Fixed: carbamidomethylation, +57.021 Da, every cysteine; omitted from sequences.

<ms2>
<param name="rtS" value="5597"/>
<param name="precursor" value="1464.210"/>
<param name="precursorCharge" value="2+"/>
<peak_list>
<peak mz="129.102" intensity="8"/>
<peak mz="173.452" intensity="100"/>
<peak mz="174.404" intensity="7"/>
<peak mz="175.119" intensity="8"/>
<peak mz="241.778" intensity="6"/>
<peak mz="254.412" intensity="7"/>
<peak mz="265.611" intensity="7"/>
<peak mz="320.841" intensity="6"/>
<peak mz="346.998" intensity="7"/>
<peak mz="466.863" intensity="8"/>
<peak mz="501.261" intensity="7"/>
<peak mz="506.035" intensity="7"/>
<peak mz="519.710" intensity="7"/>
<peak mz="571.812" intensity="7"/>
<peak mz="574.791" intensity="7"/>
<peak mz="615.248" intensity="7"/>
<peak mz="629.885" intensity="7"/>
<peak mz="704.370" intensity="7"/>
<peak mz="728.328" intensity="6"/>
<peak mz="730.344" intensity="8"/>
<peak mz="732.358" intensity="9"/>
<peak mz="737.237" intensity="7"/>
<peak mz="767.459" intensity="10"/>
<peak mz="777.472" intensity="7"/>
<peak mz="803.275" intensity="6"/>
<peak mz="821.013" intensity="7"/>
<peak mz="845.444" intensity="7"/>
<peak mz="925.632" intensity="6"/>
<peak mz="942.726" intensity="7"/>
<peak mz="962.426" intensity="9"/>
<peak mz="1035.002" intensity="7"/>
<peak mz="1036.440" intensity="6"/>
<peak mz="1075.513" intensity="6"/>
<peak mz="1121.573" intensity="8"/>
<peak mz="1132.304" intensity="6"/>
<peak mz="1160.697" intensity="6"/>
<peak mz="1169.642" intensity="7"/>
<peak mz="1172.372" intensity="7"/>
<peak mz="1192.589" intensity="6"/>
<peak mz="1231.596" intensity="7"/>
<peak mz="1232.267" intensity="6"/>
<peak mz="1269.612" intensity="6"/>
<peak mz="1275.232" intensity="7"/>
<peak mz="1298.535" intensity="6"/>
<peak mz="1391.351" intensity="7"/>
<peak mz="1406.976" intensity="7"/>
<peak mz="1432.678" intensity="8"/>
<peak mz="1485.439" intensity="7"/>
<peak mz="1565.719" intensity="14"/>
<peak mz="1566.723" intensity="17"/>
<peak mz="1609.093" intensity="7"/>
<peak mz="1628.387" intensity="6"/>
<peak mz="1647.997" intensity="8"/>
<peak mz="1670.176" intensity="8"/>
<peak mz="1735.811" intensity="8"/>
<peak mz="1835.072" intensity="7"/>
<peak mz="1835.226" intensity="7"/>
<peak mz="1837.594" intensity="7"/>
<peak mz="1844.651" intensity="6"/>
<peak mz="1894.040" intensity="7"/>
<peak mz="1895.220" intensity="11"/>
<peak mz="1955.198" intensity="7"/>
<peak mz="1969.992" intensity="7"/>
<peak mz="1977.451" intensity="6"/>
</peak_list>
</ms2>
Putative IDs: {"M(+15.99)TPDTALYALVGIGYEDLSNEQLQNR": "60%", "none of these": "40%"}
Neutral mass: 2926.405 Da
What each peak is: 175.12 is y1; 615.25 is b6-H2O; 728.33 is b7-H2O; 962.43 is b9-H2O; 1075.51 is b10-H2O; 1192.59 is b11; 1231.60 is b12-H2O; 1565.72 is y13; 1566.72 is y13 isotope; 1735.81 is y15

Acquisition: The study covers Sulfurospirillum multivorans and Sulfurospirillum cavolei NBRC 109482. Proteolysis was carried out with trypsin. Instrument and fragmentation method: Orbitrap Fusion, HCD.